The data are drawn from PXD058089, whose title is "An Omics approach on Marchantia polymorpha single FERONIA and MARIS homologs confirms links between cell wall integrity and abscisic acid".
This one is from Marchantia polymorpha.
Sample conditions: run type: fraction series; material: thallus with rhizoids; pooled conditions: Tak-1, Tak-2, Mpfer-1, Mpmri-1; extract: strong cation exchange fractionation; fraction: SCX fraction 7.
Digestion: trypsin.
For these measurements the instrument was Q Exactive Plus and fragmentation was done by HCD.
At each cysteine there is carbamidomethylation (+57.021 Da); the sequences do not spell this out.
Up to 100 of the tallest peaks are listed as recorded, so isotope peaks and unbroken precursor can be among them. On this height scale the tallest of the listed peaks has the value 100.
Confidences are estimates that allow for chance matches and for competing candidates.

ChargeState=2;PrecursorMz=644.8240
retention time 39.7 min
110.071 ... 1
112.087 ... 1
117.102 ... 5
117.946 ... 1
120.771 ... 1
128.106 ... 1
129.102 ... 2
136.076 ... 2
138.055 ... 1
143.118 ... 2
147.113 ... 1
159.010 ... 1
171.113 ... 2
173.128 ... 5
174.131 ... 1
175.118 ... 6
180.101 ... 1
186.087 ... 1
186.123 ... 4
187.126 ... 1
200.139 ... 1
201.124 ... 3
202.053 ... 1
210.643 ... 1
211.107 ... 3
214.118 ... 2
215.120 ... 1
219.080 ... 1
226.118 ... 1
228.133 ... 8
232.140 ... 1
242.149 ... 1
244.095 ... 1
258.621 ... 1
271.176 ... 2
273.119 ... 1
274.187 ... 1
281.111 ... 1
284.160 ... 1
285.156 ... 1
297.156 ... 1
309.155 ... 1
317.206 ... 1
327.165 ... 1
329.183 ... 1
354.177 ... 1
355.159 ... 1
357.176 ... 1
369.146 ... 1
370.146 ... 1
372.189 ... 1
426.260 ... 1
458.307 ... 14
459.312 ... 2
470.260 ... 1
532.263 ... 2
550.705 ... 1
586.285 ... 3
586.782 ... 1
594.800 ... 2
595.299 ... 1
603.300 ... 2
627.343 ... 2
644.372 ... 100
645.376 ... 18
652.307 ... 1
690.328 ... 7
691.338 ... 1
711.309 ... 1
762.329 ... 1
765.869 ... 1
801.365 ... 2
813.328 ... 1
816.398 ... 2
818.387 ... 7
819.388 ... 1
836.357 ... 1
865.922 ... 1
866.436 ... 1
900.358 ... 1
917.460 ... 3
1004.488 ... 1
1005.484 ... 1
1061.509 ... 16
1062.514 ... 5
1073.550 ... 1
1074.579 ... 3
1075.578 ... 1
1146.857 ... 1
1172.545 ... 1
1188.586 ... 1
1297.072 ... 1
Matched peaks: 112.09 imm(R-NH3), 175.12 y(1), 186.09 int QG, 200.14 a(2), 211.11 b(2)-NH3, 228.13 b(2), 232.14 y(2), 273.12 int QGS, 285.16 b(3), 354.18 b(4)-H2O, 355.16 b(4)-NH3, 372.19 b(4), 532.26 y(5), 586.29 y(12)-H2O++, 586.78 y(12)-H2O++ isotope, 603.30 y(6), 690.33 y(7), 801.37 y(8)-NH3, 818.39 y(8), 819.39 y(8) isotope, 917.46 y(9), 1004.49 y(10), 1005.48 y(10) isotope, 1061.51 y(11), 1062.51 y(11) isotope, 1172.55 y(12)-NH3
Top hit: VQGSVQSAGGWGR [99%]
PTMs: none
Molecular formula: C54H85N19O18
Calculated mass: 1287.6320 Da
Share of listed intensity explained: 27%
Precursor neutral mass: 1287.633 Da
Order not shown by the fragments: V1-Q2, G9-W11